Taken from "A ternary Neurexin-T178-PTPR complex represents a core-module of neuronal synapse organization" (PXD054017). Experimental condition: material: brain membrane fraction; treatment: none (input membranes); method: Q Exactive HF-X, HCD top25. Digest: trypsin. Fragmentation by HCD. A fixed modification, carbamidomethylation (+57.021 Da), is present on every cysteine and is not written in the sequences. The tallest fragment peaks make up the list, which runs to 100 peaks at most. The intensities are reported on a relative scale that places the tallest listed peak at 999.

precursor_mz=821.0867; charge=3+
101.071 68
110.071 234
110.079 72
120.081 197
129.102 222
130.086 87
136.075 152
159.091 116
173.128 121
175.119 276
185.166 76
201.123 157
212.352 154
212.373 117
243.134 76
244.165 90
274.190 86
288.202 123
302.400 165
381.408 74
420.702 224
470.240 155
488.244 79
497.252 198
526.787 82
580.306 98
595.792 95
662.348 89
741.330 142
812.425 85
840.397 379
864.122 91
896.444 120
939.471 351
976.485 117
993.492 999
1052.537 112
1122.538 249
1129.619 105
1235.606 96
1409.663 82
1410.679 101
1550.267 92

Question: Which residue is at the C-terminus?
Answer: Arginine, R.

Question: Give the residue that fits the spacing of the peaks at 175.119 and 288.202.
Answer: Gap: 113.083 | Match: leucine or isoleucine (L/I) | Residue mass: 113.084

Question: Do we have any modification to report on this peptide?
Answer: No, none to report.

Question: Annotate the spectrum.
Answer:
ion	m/z
y1 +R	175.119
y2 +I	288.202
y4 +YE	580.306
y7 +NTT	896.444
y8 +P	993.492
y8++	497.252
y9 +E	1122.538
y10 +L	1235.606
y12 +SS	1409.663
b7	741.330
b8 +V	840.397
b8++	420.702
b9 +V	939.471
b9++	470.240
b10 +L	1052.537
b10++	526.787
y8-NH3	976.485
y8-H2O++	488.244
int LS-CO	173.128
int LS	201.123
int LE	243.134
imm(Q)	101.071
imm(H)	110.071
imm(Y)	136.075
y12 M+1	1410.679

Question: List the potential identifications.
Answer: SHGVQTMVVLSSLEPNTTYEIR
Confidence: 99%

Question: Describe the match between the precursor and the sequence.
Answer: Theoretical m/z 821.0846; mass error +2.6 ppm.

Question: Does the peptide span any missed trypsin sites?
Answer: None.